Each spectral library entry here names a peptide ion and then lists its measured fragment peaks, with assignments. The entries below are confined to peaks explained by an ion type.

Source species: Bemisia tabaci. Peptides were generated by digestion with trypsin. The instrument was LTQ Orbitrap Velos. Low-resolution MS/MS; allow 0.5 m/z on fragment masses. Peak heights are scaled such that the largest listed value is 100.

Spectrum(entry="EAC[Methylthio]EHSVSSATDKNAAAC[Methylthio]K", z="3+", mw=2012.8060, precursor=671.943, mz_array=[484.21, 512.77, 526.25, 563.17, 605.33, 623.20, 624.31, 629.16, 656.42, 685.18, 699.97, 751.18, 768.51, 784.24, 785.11, 832.99, 866.38, 867.35, 907.45, 967.39, 1029.29, 1263.33], intensity_array=[10, 30, 36, 8, 66, 37, 8, 49, 27, 11, 87, 19, 100, 22, 10, 28, 20, 9, 43, 10, 11, 10], assignment=["y9^2", "y15^3", "b15^3", "y11^2", "y17^3 or y6-18", "y6", "y6 13C", "y18^3", "y13^2", "b6-18", "y14^2", "y7", "y15^2", "b7-18", "b7-18 13C", "y16^2", "y8", "y8 13C", "y17^2", "y9", "b10-18", "b12"])
Conf.: 99%

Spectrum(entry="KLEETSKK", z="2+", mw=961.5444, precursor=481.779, mz_array=[147.05, 463.19, 473.06, 473.77, 500.27, 592.23, 593.23, 688.25, 689.32, 703.37, 721.35, 722.32, 799.34, 816.41, 834.32, 835.37], intensity_array=[3, 8, 100, 22, 3, 6, 2, 4, 1, 3, 20, 6, 4, 30, 24, 10], assignment=["y1", "y4", "prec-18^2", "prec-17^2", "b4", "y5", "y5 13C", "b6", "b6 13C", "y6-18", "y6", "y6 13C", "b7-17", "b7", "y7", "y7 13C"])
Conf.: 99%

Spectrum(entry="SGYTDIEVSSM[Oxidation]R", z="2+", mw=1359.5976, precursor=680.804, mz_array=[496.28, 497.36, 506.14, 524.17, 595.28, 596.34, 608.92, 619.28, 637.29, 638.41, 671.61, 724.33, 725.30, 748.28, 766.30, 767.38, 837.38, 838.36, 847.33, 865.37, 866.39, 952.33, 953.32, 1053.35, 1054.36], intensity_array=[78, 10, 15, 14, 48, 10, 28, 20, 45, 9, 100, 95, 19, 13, 22, 7, 32, 9, 13, 47, 13, 45, 16, 29, 11], assignment=["y4", "y4 13C", "b5-18", "b5", "y5", "y5 13C", "y10^2", "b6-18", "b6", "b6 13C", "prec-18^2", "y6", "y6 13C", "b7-18", "b7", "b7 13C", "y7", "y7 13C", "b8-18", "b8", "b8 13C", "y8", "y8 13C", "y9", "y9 13C"])
Conf.: 99%

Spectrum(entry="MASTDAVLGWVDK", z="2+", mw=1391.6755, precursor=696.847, mz_array=[506.23, 547.31, 548.40, 559.27, 604.34, 658.34, 676.32, 687.91, 717.41, 771.34, 789.40, 816.50, 887.47, 1190.50], intensity_array=[10, 22, 10, 12, 100, 14, 19, 74, 60, 18, 31, 32, 27, 36], assignment=["b5", "y4", "y4 13C", "b6-18", "y5", "b7-18", "b7", "prec-18^2", "y6", "b8-18", "b8", "y7", "y8", "y11"])
Conf.: 99%

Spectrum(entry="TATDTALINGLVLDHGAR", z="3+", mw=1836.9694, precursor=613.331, mz_array=[490.37, 526.48, 550.18, 561.17, 573.91, 582.94, 639.52, 668.34, 675.04, 725.58, 767.39, 783.09, 833.58, 869.17], intensity_array=[2, 6, 66, 3, 11, 12, 16, 4, 18, 16, 2, 16, 100, 3], assignment=["b5", "y10^2", "y16-18^3", "b6", "y11-18^2 or y17-18^3", "y11^2", "y12^2", "y6", "y13^2", "y14^2", "y7", "y15^2", "y16^2", "y17^2"])
Conf.: 99%